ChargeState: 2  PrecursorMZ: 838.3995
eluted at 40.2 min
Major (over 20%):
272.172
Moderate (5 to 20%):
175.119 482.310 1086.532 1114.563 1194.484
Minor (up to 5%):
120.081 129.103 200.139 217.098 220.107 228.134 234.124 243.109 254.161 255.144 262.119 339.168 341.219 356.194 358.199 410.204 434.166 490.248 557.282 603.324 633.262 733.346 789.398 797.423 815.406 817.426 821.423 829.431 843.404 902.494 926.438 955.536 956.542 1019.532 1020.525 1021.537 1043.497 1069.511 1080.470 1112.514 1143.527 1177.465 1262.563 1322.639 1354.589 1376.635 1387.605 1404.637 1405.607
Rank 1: NFGDQPDIRC[Trioxidation]PIPR
Assignment confidence: very likely
Modifications: trioxidation on C10 | Calculated mass: 1674.7784 Da | Precursor error: +3.6 ppm | Share of listed intensity explained: 68% | Backbone bonds with an ion: 9 of 13 | Organism: Homo sapiens
Fragment assignments: {"175.119": "y1", "272.172": "y2", "482.310": "y4", "789.398": "y6", "902.494": "y7", "1114.563": "y9", "262.119": "b2", "434.166": "b4", "1043.497": "b9", "1194.484": "b10", "1404.637": "b12", "254.161": "y2-H2O", "255.144": "y2-NH3", "1177.465": "b10-NH3", "1387.605": "b12-NH3", "234.124": "a2", "1376.635": "a12", "633.262": "internal PDIRC[Trioxidation]", "120.081": "imm. F"}

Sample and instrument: Sample: Homo sapiens. Sample conditions: treatment: bait: biotinylated LINC00955 RNA probe. The digest was prepared with trypsin. Note that the data were acquired on Q Exactive HF with HCD fragmentation.